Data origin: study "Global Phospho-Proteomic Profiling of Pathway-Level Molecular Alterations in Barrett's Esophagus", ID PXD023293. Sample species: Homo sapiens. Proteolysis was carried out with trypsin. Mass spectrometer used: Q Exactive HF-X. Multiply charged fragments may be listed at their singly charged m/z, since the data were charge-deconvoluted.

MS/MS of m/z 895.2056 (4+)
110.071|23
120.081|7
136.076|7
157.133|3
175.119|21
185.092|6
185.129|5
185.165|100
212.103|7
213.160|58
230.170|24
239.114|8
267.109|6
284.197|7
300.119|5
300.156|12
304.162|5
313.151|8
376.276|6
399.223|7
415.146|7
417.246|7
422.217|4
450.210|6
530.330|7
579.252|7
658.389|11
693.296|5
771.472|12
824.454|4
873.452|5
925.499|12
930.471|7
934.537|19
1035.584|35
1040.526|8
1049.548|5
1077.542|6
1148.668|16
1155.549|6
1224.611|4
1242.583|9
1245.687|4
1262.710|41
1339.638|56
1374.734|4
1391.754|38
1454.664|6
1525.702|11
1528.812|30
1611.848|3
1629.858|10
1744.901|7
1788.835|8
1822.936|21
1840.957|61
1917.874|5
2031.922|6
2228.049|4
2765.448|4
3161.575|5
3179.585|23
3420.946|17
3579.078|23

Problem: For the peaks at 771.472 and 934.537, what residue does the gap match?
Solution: With a residue mass of 163.063, tyrosine (Y) matches the gap of 163.065.

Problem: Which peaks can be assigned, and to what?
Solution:
y1 +R	175.119
y2 +E	304.162
y3 +L	417.246
y4 +L	530.330
y5 +Q	658.389
y6 +L	771.472
y7 +Y	934.537
y8 +T	1035.584
y9 +L	1148.668
y10 +N	1262.710
y11 +E	1391.754
y12 +H	1528.812
y13 +T	1629.858
y15 +PN	1840.957
y21	2765.448
y25	3179.585
b2 +VL	213.160
b3 +A	284.197
b4 +D	399.223
b26	3161.575
y10-NH3	1245.687
y11-NH3	1374.734
y13-H2O	1611.848
y15-H2O	1822.936
a2	185.165
LA-CO internal	157.133
PS internal	185.092
LA internal	185.129
PN internal	212.103
TH internal	239.114
HE internal	267.109
DPS internal	300.119
LAD internal	300.156
PNT internal	313.151
DPSD internal	415.146
PNTH internal	450.210
PNTHE internal	579.252
PNTHEN internal	693.296
PSDDTK(tmt) internal	873.452
immonium H	110.071
immonium F	120.081
immonium Y	136.076
whole tag	230.170

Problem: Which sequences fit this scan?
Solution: VLADPSDDTK(tmt)GFFDPNTHENLTYLQLLER (prob. 99%)

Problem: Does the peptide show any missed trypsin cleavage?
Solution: The chain stayed uncut after K10, which makes 1.